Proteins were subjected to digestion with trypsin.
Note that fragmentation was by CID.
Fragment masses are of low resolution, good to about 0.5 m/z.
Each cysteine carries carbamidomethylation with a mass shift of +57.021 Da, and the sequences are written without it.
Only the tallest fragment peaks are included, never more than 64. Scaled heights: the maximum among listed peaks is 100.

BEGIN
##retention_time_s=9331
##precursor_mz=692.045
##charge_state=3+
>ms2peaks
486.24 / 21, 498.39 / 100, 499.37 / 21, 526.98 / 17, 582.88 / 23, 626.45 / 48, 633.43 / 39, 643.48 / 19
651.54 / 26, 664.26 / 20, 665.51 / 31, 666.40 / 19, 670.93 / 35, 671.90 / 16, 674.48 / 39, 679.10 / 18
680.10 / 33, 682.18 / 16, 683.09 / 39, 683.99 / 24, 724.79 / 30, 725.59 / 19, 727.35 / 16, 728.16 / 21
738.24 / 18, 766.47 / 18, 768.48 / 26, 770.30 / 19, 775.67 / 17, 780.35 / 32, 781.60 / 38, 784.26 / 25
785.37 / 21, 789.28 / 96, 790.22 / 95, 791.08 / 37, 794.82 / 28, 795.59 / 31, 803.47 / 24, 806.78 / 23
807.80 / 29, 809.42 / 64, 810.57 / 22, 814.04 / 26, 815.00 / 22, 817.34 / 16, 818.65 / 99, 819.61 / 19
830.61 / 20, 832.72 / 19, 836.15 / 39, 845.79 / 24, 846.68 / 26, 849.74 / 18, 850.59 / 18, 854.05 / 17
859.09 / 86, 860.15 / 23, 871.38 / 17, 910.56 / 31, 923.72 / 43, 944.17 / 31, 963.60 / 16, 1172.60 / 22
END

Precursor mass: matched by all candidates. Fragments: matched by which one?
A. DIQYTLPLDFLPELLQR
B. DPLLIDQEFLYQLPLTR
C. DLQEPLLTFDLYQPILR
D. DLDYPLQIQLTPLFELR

C, that is, DLQEPLLTFDLYQPILR.

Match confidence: near certain
Annotation: b(4) at 486.24, y(4) at 498.39, y(4) M+1 at 499.37, y(9)²⁺ at 582.88, y(5) at 626.45, y(10)²⁺ at 633.43, b(11)²⁺ at 643.48, b(13)²⁺ at 789.28, b(7) at 809.42, b(7) M+1 at 810.57, b(8) at 910.56, y(15)²⁺ at 923.72, b(10) at 1172.60